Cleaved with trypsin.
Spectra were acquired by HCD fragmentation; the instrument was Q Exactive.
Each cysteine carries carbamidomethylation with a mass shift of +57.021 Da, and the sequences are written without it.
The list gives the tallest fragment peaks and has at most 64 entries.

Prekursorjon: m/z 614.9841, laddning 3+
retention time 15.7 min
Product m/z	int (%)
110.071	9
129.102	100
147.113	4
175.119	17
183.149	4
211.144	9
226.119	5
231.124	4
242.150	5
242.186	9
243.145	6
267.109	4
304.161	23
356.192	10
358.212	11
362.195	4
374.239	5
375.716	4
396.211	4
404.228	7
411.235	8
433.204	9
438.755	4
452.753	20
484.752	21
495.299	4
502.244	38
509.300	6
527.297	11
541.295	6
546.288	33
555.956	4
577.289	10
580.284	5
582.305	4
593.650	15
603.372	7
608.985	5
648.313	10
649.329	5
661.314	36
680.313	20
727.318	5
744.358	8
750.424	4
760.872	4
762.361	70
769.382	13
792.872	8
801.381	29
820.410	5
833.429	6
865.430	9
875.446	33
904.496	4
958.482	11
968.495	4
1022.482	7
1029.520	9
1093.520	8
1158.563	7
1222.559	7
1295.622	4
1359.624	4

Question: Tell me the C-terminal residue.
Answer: R = arginine.

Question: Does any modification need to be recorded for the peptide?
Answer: Yes. Modification entry: oxidation on M8.

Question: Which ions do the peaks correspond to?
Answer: {"y6": 762.36, "y5": 661.31, "y4": 546.29, "y7": 875.45, "y13 2+": 801.38, "y2": 304.16, "b8 2+": 484.75, "y11 2+": 680.31, "y1": 175.12, "p-CH4SO 3+": 593.65, "y13-CH4SO 2+": 769.38, "y8-CH4SO": 958.48, "y14 3+": 577.29, "y11-CH4SO 2+": 648.31, "y9-CH4SO": 1029.52, "b2": 242.19, "immonium H": 110.07, "y3": 433.20, "y14 2+": 865.43, "y9": 1093.52, "y12 2+": 744.36, "b7 2+": 411.24, "y13-NH3 2+": 792.87, "y8": 1022.48, "y10": 1222.56, "y10-CH4SO": 1158.56, "b5-H2O": 603.37, "b9 2+": 541.30, "int. KN": 243.15, "y14-CH4SO 2+": 833.43, "b11 2+": 649.33, "p-H2O 3+": 608.99, "int. HE": 267.11, "y11": 1359.62, "b8": 968.50, "b8-CH4SO": 904.50, "b6": 750.42, "y11-CH4SO": 1295.62, "b6 2+": 375.72}

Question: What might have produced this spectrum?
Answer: LKNKHEAM(+15.99)ITDLEER (0.99)